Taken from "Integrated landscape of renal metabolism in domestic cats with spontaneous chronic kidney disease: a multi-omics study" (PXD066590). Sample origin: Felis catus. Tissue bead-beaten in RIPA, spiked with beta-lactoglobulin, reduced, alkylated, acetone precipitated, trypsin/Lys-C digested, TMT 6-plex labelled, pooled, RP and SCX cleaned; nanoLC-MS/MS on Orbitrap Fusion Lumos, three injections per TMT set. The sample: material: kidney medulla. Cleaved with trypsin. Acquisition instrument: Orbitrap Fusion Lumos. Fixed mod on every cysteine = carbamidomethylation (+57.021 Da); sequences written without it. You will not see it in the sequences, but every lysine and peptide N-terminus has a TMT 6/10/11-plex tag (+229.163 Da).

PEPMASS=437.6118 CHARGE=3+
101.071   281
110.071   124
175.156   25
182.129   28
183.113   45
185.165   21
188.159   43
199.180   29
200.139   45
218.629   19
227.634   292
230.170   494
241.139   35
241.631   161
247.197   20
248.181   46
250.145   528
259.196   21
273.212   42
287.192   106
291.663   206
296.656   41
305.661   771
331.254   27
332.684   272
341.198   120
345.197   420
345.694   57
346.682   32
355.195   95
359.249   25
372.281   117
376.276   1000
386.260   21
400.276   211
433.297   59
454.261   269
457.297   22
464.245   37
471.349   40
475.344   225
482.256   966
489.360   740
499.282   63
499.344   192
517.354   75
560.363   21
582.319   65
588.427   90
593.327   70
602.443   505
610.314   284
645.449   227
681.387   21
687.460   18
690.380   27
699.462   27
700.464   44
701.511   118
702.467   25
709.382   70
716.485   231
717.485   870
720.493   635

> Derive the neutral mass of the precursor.
1309.814 Da, from (m/z − 1.00728) × 3.

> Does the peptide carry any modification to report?
None to report.

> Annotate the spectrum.
* 376.276 = y1 +K
* 489.360 = y2 +I
* 602.443 = y3 +L
* 701.511 = y4 +V
* 345.197 = b1 +D
* 482.256 = b2 +H
* 241.631 = b2(2+)
* 610.314 = b3 +Q
* 305.661 = b3(2+)
* 709.382 = b4 +V
* 355.195 = b4(2+)
* 359.249 = y1-NH3
* 471.349 = y2-H2O
* 464.245 = b2-H2O
* 296.656 = b3-H2O(2+)
* 346.682 = b4-NH3(2+)
* 454.261 = a2
* 582.319 = a3
* 681.387 = a4
* 101.071 = immonium Q
* 110.071 = immonium H
* 230.170 = cleaved tag

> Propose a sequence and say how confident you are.
DHQVLIK (99%)

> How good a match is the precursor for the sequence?
The calculated m/z comes out at 437.6114, for an error of +0.9 ppm.

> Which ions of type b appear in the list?
b1, b2, b3 and b4.

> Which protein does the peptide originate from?
Enoyl reductase (ER) domain-containing protein (CRYZ, A0ABI7XTE9), residues 56 to 62.